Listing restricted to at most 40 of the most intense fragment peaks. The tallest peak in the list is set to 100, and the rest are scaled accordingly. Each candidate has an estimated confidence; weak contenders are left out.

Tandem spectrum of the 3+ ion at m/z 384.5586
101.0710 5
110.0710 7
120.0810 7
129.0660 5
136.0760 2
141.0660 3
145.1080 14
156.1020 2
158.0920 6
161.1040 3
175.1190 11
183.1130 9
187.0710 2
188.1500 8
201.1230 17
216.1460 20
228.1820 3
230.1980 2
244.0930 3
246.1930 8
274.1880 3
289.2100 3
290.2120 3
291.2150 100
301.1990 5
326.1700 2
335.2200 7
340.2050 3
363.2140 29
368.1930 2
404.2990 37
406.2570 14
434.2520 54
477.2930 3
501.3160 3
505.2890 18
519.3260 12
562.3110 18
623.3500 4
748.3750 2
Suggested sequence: [+144.1021]-AFAAGADIK[+144.1021]
ID confidence: 99%
PTMs: an iTRAQ 4-plex tag on the N-terminus and an iTRAQ 4-plex tag on K9
Molecular formula: C47[13C]6H86N12[15N]2O14
Error: -4.4 ppm
Matched intensity: 79%
What each peak is:
101.0710,internal AG-CO
120.0810,F immonium
129.0660,internal AG
145.1080,cleaved tag
187.0710,internal AD
188.1500,a1
216.1460,b1
244.0930,internal GAD
274.1880,y1-NH3
291.2150,y1
335.2200,a2
363.2140,b2
404.2990,y2
406.2570,a3
434.2520,b3
477.2930,a4
501.3160,y3-H2O
505.2890,b4
519.3260,y3
562.3110,b5
748.3750,b7

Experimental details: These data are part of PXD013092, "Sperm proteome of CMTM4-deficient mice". Taxonomy: Mus musculus. Conditions of this sample: material: sperm; itraq mix: Cmtm4 knockout and wild type. The peptides come from proteins digested with trypsin. Instrument of acquisition: Q Exactive.